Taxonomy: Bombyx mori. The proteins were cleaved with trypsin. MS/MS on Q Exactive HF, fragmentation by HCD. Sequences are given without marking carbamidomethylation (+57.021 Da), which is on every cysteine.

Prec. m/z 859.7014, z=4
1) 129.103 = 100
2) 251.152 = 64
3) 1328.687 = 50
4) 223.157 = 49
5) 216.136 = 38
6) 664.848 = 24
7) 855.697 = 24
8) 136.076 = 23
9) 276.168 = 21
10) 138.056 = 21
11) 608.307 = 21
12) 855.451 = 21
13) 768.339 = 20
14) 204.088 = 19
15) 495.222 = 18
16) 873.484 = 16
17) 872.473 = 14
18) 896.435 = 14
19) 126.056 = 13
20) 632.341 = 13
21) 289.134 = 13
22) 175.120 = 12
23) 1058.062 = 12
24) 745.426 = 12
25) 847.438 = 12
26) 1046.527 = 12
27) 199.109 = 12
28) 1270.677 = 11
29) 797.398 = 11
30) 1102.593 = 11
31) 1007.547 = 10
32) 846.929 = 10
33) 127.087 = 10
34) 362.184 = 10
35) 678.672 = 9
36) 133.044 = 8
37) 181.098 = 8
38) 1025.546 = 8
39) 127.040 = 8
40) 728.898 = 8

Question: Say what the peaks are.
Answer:
  175.120 y1
  276.168 y2
  632.341 y5
  745.426 y6
  873.484 y7
  1102.593 y9
  1328.687 y11
  664.848 y11++
  728.898 y12++
  872.473 y15++
  1007.547 y18++
  1058.062 y19++
  1270.677 y23++
  251.152 b2
  495.222 b4
  608.307 b5
  768.339 b6
  896.435 b7
  797.398 b14++
  846.929 b15++
  362.184 b3-H2O
  223.157 a2
  181.098 internal PT-H2O
  199.109 internal PT
  216.136 internal SK
  289.134 internal CK
  133.044 immonium C(cam)
  847.438 b15++ 13C

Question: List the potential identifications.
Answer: HLEDICKPTVQTGNVSISKPETQQLNLETR (almost certain)

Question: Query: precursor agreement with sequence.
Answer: The expected m/z is 859.6939, making the error +8.8 ppm.

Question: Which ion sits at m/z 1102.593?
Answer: The peak at m/z 1102.593 comes from y9, that is, the last 9 residues (TQQLNLETR), charge 1+.

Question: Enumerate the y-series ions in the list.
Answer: y1, y2, y5, y6, y7, y9, y11, y12, y15, y18, y19 and y23.